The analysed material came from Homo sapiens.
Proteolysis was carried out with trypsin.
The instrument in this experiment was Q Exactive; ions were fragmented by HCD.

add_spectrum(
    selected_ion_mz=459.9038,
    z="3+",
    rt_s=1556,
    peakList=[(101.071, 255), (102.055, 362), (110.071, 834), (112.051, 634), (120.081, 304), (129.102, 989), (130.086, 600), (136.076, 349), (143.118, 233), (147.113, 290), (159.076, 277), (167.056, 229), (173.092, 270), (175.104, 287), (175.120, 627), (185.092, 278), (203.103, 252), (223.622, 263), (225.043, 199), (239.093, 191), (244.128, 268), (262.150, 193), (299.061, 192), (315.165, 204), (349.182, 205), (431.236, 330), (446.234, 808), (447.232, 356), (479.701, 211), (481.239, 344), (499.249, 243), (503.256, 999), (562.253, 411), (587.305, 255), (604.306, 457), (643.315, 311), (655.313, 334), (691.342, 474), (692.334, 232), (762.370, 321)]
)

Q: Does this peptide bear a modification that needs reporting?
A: No modification to report.

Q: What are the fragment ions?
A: 175.104 a2, 175.120 y1, 185.092 b2-H2O, 203.103 b2, 223.622 y4^2, 244.128 int TAA, 262.150 y2, 315.165 int TAAA, 349.182 y3, 446.234 y4, 499.249 b6-H2O, 503.256 y5, 604.306 y6, 691.342 y7, 762.370 y8

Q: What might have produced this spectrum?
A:
* TTTAAAVASTGPSSR (confident)

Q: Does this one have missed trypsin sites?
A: None present.

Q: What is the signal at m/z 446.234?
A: Identity of m/z 446.234: y4 - the last 4 residues (PSSR), charge 1+.

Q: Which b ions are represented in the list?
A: b2.